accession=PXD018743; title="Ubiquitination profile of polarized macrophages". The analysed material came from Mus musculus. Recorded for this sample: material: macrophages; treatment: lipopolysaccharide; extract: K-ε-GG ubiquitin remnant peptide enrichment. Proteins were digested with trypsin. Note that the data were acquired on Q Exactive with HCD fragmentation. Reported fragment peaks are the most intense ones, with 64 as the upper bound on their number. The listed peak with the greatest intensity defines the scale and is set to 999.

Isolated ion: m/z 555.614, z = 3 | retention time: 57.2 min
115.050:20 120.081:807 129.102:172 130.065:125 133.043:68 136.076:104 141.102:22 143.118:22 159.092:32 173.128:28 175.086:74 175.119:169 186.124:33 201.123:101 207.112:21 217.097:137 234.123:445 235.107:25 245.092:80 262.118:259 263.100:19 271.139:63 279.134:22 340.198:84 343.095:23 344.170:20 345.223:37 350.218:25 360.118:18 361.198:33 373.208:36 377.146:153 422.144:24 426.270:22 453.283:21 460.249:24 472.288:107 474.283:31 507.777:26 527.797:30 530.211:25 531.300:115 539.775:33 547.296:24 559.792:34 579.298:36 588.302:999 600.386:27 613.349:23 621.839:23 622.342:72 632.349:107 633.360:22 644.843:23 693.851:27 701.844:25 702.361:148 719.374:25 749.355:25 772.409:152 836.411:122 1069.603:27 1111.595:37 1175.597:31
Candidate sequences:
1) NFDIPK(+114.04)GM(+15.99)TGIWR (confidence 0.99)
Calculated mass: 1663.8141 Da
Intensity explained: 71%
From protein: Chloride intracellular channel protein 4 (Clic4, Q9QYB1)
Protein's organism: Mus musculus
Measured neutral mass: 1663.820 Da
Assignments:
115.050 20 n/a
120.081 807 imm(F)
129.102 172 n/a
130.065 125 n/a
133.043 68 n/a
136.076 104 n/a
141.102 22 n/a
143.118 22 n/a
159.092 32 imm(W)
173.128 28 n/a
175.086 74 n/a
175.119 169 y1
186.124 33 n/a
201.123 101 n/a
207.112 21 n/a
217.097 137 n/a
234.123 445 a2
235.107 25 int. FD-CO
245.092 80 b2-NH3
262.118 259 b2
263.100 19 int. FD
271.139 63 n/a
279.134 22 n/a
340.198 84 int. PK(+114.04)
343.095 23 n/a
344.170 20 y2-NH3
345.223 37 n/a
350.218 25 n/a
360.118 18 b3-NH3
361.198 33 y2
373.208 36 n/a
377.146 153 b3
422.144 24 n/a
426.270 22 n/a
453.283 21 int. IPK(+114.04)
460.249 24 n/a
472.288 107 n/a
474.283 31 y3
507.777 26 y8-CH4SO++
527.797 30 n/a
530.211 25 n/a
531.300 115 y4
539.775 33 y8++
547.296 24 n/a
559.792 34 n/a
579.298 36 y9-H2O++
588.302 999 y9++
600.386 27 n/a
613.349 23 n/a
621.839 23 n/a
622.342 72 n/a
632.349 107 y5
633.360 22 n/a
644.843 23 y10++
693.851 27 y11-NH3++
701.844 25 n/a
702.361 148 y11++
719.374 25 n/a
749.355 25 n/a
772.409 152 y7-CH4SO
836.411 122 y7
1069.603 27 n/a
1111.595 37 y9-CH4SO
1175.597 31 y9